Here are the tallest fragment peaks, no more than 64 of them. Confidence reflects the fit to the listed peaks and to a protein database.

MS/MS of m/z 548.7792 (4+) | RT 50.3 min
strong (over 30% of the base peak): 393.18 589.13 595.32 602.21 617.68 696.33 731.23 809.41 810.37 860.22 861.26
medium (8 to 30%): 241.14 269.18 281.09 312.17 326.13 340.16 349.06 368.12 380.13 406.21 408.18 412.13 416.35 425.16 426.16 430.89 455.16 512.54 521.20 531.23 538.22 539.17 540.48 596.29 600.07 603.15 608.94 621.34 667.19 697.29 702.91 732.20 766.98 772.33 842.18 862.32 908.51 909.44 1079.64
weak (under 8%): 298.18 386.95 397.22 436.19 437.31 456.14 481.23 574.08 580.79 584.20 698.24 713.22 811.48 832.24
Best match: GHMEFEEVGPGNVLTGLIHR (very high, 99%)
Calculated monoisotopic mass: 2191.0844 Da; Explained intensity: 74%; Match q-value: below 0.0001; From protein: Polyketide biosynthesis malonyl CoA-acyl carrier protein transacylase PksC (pksC, O34825); Protein positions: 259-278; Species: Bacillus subtilis
Assigned peaks: 312.17 is y2+ | 326.13 is b3+ | 393.18 is y11+++ | 408.18 is y3-NH3+ | 412.13 is y12+++ | 425.16 is y3+ | 426.16 is y3+ 13C | 430.89 is b7++ | 455.16 is b4+ | 456.14 is b4+ 13C | 531.23 is y15+++ or y10-H2O++ | 538.22 is y4+ | 540.48 is y10++ | 584.20 is b5-H2O+ | 589.13 is y11++ | 595.32 is y5+ | 596.29 is y5+ 13C | 602.21 is b5+ | 603.15 is b5+ 13C | 617.68 is y12++ | 696.33 is y6+ | 697.29 is y6+ 13C | 713.22 is b6-H2O+ | 731.23 is b6+ | 732.20 is b6+ 13C | 809.41 is y7+ | 810.37 is y7+ 13C | 832.24 is a7+ | 842.18 is b7-H2O+ | 860.22 is b7+ | 861.26 is b7+ 13C | 908.51 is y8+ | 909.44 is y8+ 13C | 1079.64 is y10+

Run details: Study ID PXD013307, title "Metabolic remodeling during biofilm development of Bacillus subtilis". organism=Bacillus subtilis subsp. subtilis NCIB 3610 = ATCC 6051 = DSM 10. Sample conditions: strain: NCIB 3610; material: pellicle biofilm cells; time: 28 h. The enzyme used for digestion was trypsin. Fragmentation: HCD. Fragment masses are of low resolution, good to about 0.5 m/z.